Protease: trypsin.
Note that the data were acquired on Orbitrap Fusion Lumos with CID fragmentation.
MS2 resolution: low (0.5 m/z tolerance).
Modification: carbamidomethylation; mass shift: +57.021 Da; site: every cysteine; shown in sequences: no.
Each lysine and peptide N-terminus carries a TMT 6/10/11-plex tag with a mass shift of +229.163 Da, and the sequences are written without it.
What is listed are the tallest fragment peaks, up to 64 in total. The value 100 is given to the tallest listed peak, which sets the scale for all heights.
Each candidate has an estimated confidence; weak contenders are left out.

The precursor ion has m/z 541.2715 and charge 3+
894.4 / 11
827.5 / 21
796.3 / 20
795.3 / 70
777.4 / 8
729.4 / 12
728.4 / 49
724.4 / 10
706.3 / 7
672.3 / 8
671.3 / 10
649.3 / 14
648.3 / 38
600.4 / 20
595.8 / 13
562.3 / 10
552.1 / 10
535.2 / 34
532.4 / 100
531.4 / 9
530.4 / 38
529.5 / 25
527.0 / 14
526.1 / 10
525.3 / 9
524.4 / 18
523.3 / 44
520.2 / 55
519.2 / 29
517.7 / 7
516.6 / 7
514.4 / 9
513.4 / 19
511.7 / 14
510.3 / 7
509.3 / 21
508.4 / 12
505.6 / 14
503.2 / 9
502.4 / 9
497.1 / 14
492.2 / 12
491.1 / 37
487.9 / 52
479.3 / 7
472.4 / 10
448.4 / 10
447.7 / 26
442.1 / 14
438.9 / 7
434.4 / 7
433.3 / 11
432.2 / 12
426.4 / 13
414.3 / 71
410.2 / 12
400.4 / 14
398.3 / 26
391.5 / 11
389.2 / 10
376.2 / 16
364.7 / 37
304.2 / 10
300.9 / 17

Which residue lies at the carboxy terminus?
R, arginine.

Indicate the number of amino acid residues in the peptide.
Its length is 11 residues.

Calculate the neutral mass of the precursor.
M = (m/z − 1.00728) × 3 = 1620.793 Da.

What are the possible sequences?
- ELQQVM[Oxidation]ESQER (confidence 99%)

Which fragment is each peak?
304.2 [y2]; 432.2 [y3]; 519.2 [y4]; 648.3 [y5]; 795.3 [y6]; 398.3 [y6^2]; 894.4 [y7]; 447.7 [y7^2]; 511.7 [y8^2]; 472.4 [b2]; 600.4 [b3]; 728.4 [b4]; 827.5 [b5]; 414.3 [b5^2]; 487.9 [b6^2]; 595.8 [b8^2]; 724.4 [b10^2]; 438.9 [y7-18^2]; 535.2 [p-18^3]; 649.3 [y5+i]; 729.4 [b4+i]; 796.3 [y6+i]

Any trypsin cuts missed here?
No site was missed.

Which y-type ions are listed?
y2, y3, y4, y5, y6, y7 and y8.

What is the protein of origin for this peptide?
RCG28487 (Gbp7, A6HW64), residues 511 to 521.

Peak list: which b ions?
b2, b3, b4, b5, b6, b8 and b10.